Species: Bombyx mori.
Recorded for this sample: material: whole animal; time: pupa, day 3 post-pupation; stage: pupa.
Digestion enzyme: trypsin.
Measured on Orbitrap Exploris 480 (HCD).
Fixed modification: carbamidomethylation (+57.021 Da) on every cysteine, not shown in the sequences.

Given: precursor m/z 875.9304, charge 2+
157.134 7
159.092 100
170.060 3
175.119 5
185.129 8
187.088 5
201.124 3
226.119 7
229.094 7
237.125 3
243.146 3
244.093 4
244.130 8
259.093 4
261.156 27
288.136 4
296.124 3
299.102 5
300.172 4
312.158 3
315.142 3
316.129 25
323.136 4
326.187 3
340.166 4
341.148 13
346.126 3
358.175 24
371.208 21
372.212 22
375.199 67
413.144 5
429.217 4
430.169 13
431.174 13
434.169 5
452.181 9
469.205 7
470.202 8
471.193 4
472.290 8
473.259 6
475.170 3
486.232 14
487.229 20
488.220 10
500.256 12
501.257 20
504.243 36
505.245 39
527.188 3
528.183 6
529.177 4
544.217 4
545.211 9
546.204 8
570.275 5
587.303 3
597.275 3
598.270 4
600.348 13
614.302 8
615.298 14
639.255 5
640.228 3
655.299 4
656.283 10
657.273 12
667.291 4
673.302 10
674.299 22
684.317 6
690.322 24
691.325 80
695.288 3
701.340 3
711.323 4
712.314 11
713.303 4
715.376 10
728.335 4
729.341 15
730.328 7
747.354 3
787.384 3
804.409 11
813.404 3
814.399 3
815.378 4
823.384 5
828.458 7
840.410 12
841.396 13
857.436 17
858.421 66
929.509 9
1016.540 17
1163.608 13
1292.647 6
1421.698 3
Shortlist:
- LSEEEFSTLDGAPVTR: probable
PTMs: none | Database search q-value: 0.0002 | Source protein: Laminin subunit alpha (A0A8R2LYW9) | Position in protein: 1700-1715 | Observed mass: 1749.846 Da | Residues the ladder does not order: L1-S2, G11-A12, P13-T15
What each peak is: 175.119 (y1) | 201.124 (b2) | 312.158 (b3-H2O) | 472.290 (y4) | 500.256 (y10-NH3 2+) | 600.348 (y6) | 715.376 (y7) | 828.458 (y8) | 929.509 (y9) | 1016.540 (y10) | 1163.608 (y11) | 1292.647 (y12) | 1421.698 (y13)